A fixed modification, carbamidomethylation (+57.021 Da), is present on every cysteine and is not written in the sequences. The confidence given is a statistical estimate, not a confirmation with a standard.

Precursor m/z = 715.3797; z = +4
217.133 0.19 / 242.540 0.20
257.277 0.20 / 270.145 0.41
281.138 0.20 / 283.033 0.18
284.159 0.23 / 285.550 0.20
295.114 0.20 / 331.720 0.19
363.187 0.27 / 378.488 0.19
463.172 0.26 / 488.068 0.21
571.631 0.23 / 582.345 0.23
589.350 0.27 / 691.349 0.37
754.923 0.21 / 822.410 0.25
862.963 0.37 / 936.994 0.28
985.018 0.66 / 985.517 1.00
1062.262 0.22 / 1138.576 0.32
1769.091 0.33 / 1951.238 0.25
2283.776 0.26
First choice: ALVSTISSMPFSEAEAHRLIEILSEK
ID confidence: tentative
Precursor neutral mass: 2857.490 Da
Assigned peaks:
  985.517 y_17++ isotope
  985.018 y_17++
  862.963 y_15++
  363.187 y_3
  589.350 y_5
  754.923 y_13++

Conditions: Source species: Sparus aurata. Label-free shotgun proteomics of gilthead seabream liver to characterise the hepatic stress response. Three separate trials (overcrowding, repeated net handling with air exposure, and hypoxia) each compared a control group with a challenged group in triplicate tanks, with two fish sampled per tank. Experimental condition: material: liver; trial: overcrowding; time: 54 days. Enzyme used for proteolysis: trypsin. Spectra from Q Exactive.